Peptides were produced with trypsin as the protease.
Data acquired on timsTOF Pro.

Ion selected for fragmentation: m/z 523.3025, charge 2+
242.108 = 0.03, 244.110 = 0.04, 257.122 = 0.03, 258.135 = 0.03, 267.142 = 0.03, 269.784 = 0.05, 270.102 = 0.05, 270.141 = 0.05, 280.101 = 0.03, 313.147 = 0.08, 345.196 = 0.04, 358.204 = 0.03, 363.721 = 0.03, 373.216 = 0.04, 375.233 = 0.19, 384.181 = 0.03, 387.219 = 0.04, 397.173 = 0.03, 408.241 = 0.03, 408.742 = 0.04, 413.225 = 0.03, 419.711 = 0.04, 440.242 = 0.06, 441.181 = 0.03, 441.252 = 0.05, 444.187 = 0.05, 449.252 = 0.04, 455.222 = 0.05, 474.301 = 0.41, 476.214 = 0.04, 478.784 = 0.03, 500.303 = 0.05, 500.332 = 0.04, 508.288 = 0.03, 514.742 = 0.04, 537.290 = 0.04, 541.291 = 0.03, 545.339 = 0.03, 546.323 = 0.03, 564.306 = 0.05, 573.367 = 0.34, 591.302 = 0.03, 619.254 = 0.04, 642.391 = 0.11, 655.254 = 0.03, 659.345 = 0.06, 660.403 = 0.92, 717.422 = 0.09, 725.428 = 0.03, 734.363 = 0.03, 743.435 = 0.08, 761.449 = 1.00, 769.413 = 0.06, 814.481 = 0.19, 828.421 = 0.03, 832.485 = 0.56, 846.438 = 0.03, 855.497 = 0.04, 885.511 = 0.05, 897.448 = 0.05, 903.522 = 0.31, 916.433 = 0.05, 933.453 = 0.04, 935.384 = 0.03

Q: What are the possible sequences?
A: AAAATSVVISR
Posterior probability: 99%

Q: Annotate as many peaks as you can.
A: 761.449 -> y7 | 660.403 -> y6 | 832.485 -> y8 | 474.301 -> y4 | 573.367 -> y5 | 903.522 -> y9 | 814.481 -> y8-H2O | 375.233 -> y3 | 642.391 -> y6-H2O | 743.435 -> y7-H2O | 455.222 -> b6-H2O | 885.511 -> y9-H2O | 267.142 -> b4-H2O | 358.204 -> y3-NH3